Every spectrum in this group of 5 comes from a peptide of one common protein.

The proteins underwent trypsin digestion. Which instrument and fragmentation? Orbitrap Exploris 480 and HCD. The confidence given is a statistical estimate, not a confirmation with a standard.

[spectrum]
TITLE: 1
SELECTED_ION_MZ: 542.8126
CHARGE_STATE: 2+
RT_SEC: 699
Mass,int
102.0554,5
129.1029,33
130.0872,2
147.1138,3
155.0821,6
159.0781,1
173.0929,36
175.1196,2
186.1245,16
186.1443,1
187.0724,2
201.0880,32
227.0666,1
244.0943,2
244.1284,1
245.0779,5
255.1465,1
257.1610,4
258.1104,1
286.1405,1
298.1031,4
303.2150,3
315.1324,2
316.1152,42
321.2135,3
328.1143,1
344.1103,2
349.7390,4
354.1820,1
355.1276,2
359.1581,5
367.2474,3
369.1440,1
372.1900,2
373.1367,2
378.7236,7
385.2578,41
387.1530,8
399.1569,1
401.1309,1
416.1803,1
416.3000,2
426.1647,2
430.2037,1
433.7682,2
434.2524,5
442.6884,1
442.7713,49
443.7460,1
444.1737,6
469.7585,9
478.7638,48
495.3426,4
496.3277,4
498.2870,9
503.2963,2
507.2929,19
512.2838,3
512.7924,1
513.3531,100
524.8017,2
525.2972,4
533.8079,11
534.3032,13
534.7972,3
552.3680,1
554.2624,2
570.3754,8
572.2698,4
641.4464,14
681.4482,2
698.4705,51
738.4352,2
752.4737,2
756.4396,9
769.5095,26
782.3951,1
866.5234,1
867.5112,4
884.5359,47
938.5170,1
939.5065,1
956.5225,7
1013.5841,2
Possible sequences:
* AEDAGKPLRK - 0.99
Peaks accounted for: 102.0554 [immonium E], 129.1029 [y1-18], 130.0872 [y1-17], 147.1138 [y1], 159.0781 [internal-DA-28], 173.0929 [a2], 186.1245 [internal-GK], 187.0724 [internal-DA], 201.0880 [b2], 227.0666 [internal-ED-18], 244.0943 [internal-DAG], 245.0779 [internal-ED], 257.1610 [internal-AGK], 298.1031 [b3-18], 303.2150 [y2], 316.1152 [b3], 349.7390 [y6^2], 359.1581 [a4], 367.2474 [internal-PLR], 369.1440 [b4-18], 372.1900 [internal-DAGK], 373.1367 [internal-EDAG], 385.2578 [y7^2], 387.1530 [b4], 416.1803 [a5], 416.3000 [y3], 426.1647 [b5-18], 433.7682 [y8-18^2], 442.7713 [y8^2], 444.1737 [b5], 469.7585 [b9^2], 495.3426 [y4-18], 496.3277 [y4-17], 498.2870 [y9-18^2], 507.2929 [y9^2], 513.3531 [y4], 533.8079 [precursor-18^2], 534.3032 [precursor-17^2], 554.2624 [b6-18], 572.2698 [b6], 641.4464 [y5], 681.4482 [y6-17], 698.4705 [y6], 769.5095 [y7], 866.5234 [y8-18], 867.5112 [y8-17], 884.5359 [y8], 938.5170 [b9], 1013.5841 [y9]

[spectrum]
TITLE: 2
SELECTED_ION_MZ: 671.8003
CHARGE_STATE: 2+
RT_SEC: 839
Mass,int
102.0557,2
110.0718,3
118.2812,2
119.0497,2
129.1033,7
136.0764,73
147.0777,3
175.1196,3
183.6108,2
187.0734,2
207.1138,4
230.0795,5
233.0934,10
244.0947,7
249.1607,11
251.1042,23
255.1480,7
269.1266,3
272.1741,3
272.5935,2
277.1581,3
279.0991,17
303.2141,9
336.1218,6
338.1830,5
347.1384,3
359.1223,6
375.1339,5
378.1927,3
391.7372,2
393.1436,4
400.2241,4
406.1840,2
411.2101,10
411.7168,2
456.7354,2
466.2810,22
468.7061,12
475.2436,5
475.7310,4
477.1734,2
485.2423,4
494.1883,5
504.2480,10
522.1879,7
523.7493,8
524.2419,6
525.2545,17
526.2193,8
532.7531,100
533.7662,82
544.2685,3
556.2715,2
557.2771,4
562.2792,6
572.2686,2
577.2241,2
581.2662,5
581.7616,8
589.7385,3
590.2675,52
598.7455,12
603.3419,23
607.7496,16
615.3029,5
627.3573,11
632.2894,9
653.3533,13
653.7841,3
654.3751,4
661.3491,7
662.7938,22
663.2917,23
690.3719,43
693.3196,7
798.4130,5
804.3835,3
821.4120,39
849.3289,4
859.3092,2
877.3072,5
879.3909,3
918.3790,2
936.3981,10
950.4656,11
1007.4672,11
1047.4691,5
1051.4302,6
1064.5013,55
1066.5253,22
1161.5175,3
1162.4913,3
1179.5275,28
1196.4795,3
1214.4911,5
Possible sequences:
* YDGGEMSHYRK - 0.99
Peaks accounted for: 102.0557 [immonium E], 110.0718 [immonium H], 129.1033 [y1-18], 136.0764 [immonium Y], 187.0734 [internal-GE], 230.0795 [internal-DGG], 244.0947 [internal-GGE], 251.1042 [a2], 279.0991 [b2], 303.2141 [y2], 336.1218 [b3], 359.1223 [internal-DGGE], 375.1339 [b4-18], 393.1436 [b4], 411.2101 [y6^2], 466.2810 [y3], 475.7310 [y7^2], 494.1883 [a5], 504.2480 [y8^2], 522.1879 [b5], 523.7493 [y9-18^2], 524.2419 [y9-17^2], 532.7531 [y9^2], 544.2685 [internal-SHYR], 581.2662 [y10-18^2], 581.7616 [y10-17^2], 589.7385 [b10-18^2], 590.2675 [y10^2], 598.7455 [b10^2], 603.3419 [y4], 662.7938 [precursor-18^2], 663.2917 [precursor-17^2], 690.3719 [y5], 804.3835 [y6-17], 821.4120 [y6], 849.3289 [a8], 859.3092 [b8-18], 877.3072 [b8], 950.4656 [y7], 1007.4672 [y8], 1047.4691 [y9-17], 1064.5013 [y9], 1161.5175 [y10-18], 1162.4913 [y10-17], 1179.5275 [y10], 1196.4795 [b10]

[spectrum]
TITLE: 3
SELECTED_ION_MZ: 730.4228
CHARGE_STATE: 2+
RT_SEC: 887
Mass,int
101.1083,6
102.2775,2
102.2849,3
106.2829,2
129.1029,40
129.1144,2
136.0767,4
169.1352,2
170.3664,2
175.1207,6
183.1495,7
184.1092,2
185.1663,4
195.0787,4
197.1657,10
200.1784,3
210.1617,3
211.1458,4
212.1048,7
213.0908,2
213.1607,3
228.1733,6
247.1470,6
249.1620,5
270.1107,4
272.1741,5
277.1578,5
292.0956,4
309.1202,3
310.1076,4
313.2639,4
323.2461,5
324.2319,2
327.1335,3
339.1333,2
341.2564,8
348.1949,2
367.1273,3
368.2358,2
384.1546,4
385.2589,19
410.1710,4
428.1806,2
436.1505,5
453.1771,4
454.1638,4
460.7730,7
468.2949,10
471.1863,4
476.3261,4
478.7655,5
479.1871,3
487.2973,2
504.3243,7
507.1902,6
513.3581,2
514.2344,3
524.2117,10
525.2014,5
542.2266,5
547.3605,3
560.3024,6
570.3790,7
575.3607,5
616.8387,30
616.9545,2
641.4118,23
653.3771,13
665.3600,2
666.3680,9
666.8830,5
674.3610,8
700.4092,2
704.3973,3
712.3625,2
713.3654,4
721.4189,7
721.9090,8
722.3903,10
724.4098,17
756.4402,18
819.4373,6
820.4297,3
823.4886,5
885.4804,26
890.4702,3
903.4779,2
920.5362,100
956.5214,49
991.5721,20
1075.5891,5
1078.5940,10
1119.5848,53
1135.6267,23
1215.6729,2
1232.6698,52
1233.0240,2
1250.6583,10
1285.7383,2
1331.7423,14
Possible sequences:
* KVLYAEDAGKPLR - 0.99
Peaks accounted for: 101.1083 [a1], 129.1144 [immonium R], 136.0767 [immonium Y], 175.1207 [y1], 185.1663 [internal-VL-28], 200.1784 [a2], 210.1617 [b2-18], 211.1458 [b2-17], 213.1607 [internal-VL], 228.1733 [b2], 249.1620 [internal-LY-28], 277.1578 [internal-LY], 313.2639 [a3], 323.2461 [b3-18], 324.2319 [b3-17], 341.2564 [b3], 348.1949 [internal-LYA], 368.2358 [y3-17], 385.2589 [y3], 476.3261 [a4], 478.7655 [y9^2], 487.2973 [b4-17], 504.3243 [b4], 513.3581 [y4], 547.3605 [a5], 560.3024 [y10^2], 570.3790 [y5], 575.3607 [b5], 616.8387 [y11^2], 641.4118 [y6], 666.3680 [y12^2], 704.3973 [b6], 721.4189 [precursor-18^2], 721.9090 [precursor-17^2], 756.4402 [y7], 819.4373 [b7], 885.4804 [y8], 890.4702 [b8], 956.5214 [y9], 1075.5891 [b10], 1119.5848 [y10], 1232.6698 [y11], 1285.7383 [b12], 1331.7423 [y12]

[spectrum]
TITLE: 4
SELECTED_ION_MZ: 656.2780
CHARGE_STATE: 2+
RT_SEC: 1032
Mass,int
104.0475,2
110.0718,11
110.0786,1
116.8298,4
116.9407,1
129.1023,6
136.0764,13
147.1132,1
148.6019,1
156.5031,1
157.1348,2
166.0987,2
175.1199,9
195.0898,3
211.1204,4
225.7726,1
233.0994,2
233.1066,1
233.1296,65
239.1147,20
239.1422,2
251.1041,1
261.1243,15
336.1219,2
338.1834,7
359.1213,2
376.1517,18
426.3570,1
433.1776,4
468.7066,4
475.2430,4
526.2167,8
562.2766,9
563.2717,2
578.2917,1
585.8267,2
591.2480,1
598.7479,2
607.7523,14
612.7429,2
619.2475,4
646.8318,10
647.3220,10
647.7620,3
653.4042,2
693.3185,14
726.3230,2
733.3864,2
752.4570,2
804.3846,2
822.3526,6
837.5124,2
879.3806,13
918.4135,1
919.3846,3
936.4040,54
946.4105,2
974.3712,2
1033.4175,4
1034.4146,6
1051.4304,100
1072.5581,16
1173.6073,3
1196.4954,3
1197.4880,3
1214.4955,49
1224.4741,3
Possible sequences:
* PYDGGEMSHYR - 0.99
Peaks accounted for: 110.0718 [immonium H], 136.0764 [immonium Y], 175.1199 [y1], 233.1296 [a2], 261.1243 [b2], 336.1219 [internal-YDG], 338.1834 [y2], 359.1213 [internal-DGGE], 376.1517 [b3], 433.1776 [b4], 468.7066 [y8^2], 475.2430 [y3], 526.2167 [y9^2], 562.2766 [y4], 598.7479 [y10-18^2], 607.7523 [y10^2], 647.7620 [precursor-17^2], 693.3185 [y5], 822.3526 [y6], 879.3806 [y7], 919.3846 [y8-17], 936.4040 [y8], 974.3712 [b9], 1033.4175 [y9-18], 1051.4304 [y9], 1196.4954 [y10-18], 1214.4955 [y10]

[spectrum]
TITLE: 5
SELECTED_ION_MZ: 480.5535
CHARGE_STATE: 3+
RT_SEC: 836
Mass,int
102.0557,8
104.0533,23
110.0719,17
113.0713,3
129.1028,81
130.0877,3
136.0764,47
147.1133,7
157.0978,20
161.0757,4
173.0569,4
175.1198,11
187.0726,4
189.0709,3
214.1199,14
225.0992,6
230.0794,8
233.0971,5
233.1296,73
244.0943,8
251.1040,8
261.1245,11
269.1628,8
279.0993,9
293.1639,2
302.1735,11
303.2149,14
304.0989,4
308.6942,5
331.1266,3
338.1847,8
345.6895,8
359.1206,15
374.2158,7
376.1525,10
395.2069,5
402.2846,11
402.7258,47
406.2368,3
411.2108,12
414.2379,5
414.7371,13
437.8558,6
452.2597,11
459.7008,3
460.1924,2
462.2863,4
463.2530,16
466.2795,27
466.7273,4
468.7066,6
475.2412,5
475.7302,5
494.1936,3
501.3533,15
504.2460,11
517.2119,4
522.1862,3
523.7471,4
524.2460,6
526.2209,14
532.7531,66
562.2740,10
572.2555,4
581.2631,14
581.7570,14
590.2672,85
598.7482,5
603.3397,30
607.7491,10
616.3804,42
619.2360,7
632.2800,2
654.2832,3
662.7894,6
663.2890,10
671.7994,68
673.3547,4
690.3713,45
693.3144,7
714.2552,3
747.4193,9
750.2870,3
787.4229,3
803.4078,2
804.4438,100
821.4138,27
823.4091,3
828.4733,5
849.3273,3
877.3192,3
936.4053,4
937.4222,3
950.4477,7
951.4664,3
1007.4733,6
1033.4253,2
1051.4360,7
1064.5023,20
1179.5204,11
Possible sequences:
* PYDGGEMSHYRK - 0.99
Peaks accounted for: 102.0557 [immonium E], 104.0533 [immonium M], 110.0719 [immonium H], 129.1028 [y1-18], 130.0877 [y1-17], 136.0764 [immonium Y], 147.1133 [y1], 173.0569 [internal-DG], 187.0726 [internal-GE], 225.0992 [internal-SH], 230.0794 [internal-DGG], 233.1296 [a2], 244.0943 [internal-GGE], 251.1040 [internal-YD-28], 261.1245 [b2], 279.0993 [internal-YD], 302.1735 [y4^2], 303.2149 [y2], 345.6895 [y5^2], 359.1206 [internal-DGGE], 376.1525 [b3], 411.2108 [y6^2], 466.2795 [y3], 466.7273 [y7-18^2], 475.7302 [y7^2], 504.2460 [y8^2], 523.7471 [y9-18^2], 532.7531 [y9^2], 581.2631 [y10-18^2], 581.7570 [y10-17^2], 590.2672 [y10^2], 603.3397 [y4], 619.2360 [b6], 662.7894 [y11-18^2], 663.2890 [y11-17^2], 671.7994 [y11^2], 690.3713 [y5], 750.2870 [b7], 803.4078 [y6-18], 821.4138 [y6], 950.4477 [y7], 1007.4733 [y8], 1064.5023 [y9], 1179.5204 [y10]

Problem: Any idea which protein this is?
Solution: NADH:ubiquinone oxidoreductase (C3Y92_00840, A0A4V0YQC9, Solidesulfovibrio carbinolicus).

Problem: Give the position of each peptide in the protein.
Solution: PYDGGEMSHYR (129-139), PYDGGEMSHYRK (129-140), YDGGEMSHYRK (130-140), KVLYAEDAGKPLR (535-547), AEDAGKPLRK (539-548).

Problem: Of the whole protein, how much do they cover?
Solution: Of 585 residues, they cover 26 (4%).